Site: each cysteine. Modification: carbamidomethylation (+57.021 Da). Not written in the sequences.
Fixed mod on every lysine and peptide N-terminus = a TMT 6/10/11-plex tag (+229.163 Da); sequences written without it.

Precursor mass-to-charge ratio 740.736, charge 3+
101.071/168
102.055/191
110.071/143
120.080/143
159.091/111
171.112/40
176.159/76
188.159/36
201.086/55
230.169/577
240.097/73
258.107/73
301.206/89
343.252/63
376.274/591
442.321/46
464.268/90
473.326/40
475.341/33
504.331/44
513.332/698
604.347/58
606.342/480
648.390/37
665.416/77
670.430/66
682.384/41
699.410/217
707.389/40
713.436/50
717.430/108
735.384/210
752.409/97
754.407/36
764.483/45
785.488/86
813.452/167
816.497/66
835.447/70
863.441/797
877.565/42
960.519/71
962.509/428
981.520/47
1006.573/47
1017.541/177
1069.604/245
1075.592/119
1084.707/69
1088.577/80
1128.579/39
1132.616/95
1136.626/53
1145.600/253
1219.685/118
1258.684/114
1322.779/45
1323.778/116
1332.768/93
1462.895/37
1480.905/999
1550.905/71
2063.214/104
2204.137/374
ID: AYAAEQVLGAGFNWHK (99%)
Modified residues: only the fixed ones
Monoisotopic mass: 2219.1893 Da
Cleavages seen: 14 of 15
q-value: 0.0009
From protein: LIM zinc-binding domain-containing protein (NEMVEDRAFT_v1g214299, A7SLW0)
Order not shown by the fragments: none
Peak identities: b6 (863.441); y2 (513.332); y1 (376.274); whole tag (230.169); b4 (606.342); b7 (962.509); y8 (1145.600); y3 (699.410); b5 (735.384); Imm-E (102.055); y6 (1017.541); Imm-Q (101.071); y4 (813.452); Imm-H (110.071); Imm-F (120.080); b8 (1075.592); y9 (1258.684); Imm-W (159.091); b9 (1132.616); b2 (464.268); b1 (301.206); y7 (1088.577); int EQ-H2O (240.097); int EQ (258.107); y5 (960.519); a6 (835.447); int AE (201.086); y3-NH3 (682.384); int LG (171.112); a5 (707.389); y8-NH3 (1128.579)

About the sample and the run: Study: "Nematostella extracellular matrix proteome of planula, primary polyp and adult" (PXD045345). The origin of the sample is Nematostella vectensis. Experimental condition: material: decellularized mesoglea (extracellular matrix). Cleavage enzyme: trypsin. The peptides were measured on Q Exactive.